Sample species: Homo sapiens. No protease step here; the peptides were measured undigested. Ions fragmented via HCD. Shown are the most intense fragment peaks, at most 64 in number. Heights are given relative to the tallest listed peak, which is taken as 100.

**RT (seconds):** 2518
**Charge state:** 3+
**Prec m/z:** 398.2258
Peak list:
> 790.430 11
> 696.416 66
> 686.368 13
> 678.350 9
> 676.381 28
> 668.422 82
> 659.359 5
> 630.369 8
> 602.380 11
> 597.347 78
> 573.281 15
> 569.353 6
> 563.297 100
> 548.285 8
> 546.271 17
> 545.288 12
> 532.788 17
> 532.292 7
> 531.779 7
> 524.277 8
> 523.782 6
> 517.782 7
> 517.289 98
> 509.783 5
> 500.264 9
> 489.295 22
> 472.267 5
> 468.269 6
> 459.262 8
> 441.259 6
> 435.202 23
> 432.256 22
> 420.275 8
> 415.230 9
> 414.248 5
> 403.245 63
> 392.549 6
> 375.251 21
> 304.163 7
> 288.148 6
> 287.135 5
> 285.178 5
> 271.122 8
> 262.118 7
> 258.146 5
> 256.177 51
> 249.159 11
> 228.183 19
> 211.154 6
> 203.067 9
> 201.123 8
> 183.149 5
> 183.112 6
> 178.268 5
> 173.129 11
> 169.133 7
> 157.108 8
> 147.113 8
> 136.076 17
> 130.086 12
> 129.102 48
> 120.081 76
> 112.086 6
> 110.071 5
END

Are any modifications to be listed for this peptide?
Modifications to report: none.

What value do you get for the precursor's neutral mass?
1191.656 Da; that is (m/z − 1.00728) times 3.

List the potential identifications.
RVFNIMREK (confident)

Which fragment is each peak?
y1 147.113 | y3 432.256 | y4 563.297 | y5 676.381 | y6 790.430 | b2 256.177 | b3 403.245 | b4 517.289 | b5 630.369 | b7 2+ 459.262 | b8 2+ 523.782 | y1-H2O 129.102 | y1-NH3 130.086 | y2-H2O 258.146 | y3-H2O 414.248 | y3-NH3 415.230 | y4-H2O 545.288 | y4-NH3 546.271 | y5-NH3 659.359 | y8-H2O 2+ 509.783 | b2-NH3 2+ 120.081 | b4-NH3 500.264 | a2 228.183 | a3 375.251 | a4 489.295 | a5 602.380 | precursor-NH3 3+ 392.549 | int. FN 262.118 | int. MR 288.148 | imm(R-NH3) 112.086

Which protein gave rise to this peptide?
Eukaryotic translation initiation factor 2 subunit 2 (EIF2S2, P20042), residues 182 to 190.

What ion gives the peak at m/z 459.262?
The peak at m/z 459.262 is the ion b7 2+, which here means the first 7 residues (RVFNIMR), charge 2+.

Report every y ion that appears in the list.
y1, y3, y4, y5 and y6.

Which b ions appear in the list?
b2, b3, b4, b5, b7 and b8.